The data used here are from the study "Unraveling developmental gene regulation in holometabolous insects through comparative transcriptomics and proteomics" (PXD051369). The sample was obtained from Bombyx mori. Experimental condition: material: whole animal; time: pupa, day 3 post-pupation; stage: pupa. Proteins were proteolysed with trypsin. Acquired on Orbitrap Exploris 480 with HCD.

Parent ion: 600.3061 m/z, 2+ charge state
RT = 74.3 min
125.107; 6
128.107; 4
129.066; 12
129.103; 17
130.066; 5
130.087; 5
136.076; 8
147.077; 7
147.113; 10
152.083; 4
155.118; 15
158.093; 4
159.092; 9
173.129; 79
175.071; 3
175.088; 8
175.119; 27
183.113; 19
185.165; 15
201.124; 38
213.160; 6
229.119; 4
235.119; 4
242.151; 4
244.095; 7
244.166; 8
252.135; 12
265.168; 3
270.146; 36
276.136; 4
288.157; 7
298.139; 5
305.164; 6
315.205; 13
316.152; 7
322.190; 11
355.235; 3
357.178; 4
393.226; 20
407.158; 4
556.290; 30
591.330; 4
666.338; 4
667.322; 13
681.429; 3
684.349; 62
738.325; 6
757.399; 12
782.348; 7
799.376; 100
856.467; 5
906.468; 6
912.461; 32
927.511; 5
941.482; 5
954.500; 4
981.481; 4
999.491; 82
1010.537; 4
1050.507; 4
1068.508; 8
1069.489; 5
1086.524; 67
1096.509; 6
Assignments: 175.12 (y1 +R); 322.19 (y2 +F); 393.23 (y3 +A); 556.29 (y4 +Y); 684.35 (y5 +Q); 799.38 (y6 +D); 912.46 (y7 +L); 999.49 (y8 +S); 1086.52 (y9 +S); 201.12 (b2 +LS); 288.16 (b3 +S); 158.09 (y1-NH3); 305.16 (y2-NH3); 667.32 (y5-NH3); 782.35 (y6-NH3); 981.48 (y8-H2O); 1068.51 (y9-H2O); 1069.49 (y9-NH3); 183.11 (b2-H2O); 270.15 (b3-H2O); 173.13 (a2); 147.08 (int(SS-CO)); 175.07 (int(SS)); 229.12 (int(LD)); 244.10 (int(DQ)); 298.14 (int(SLD-H2O)); 316.15 (int(SLD)); 357.18 (int(LDQ)); 407.16 (int(DQY)); 136.08 (imm Y)
Peptide: LSSLDQYAFR (confident, 99%)
PTMs: none; Monoisotopic mass: 1198.5982 Da; Precursor error: -0.5 ppm; Bond coverage: 9 of 9; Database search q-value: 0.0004; Source protein: T-complex protein 1 subunit epsilon (101743807, A0A8R1WPM8); Location: 441-450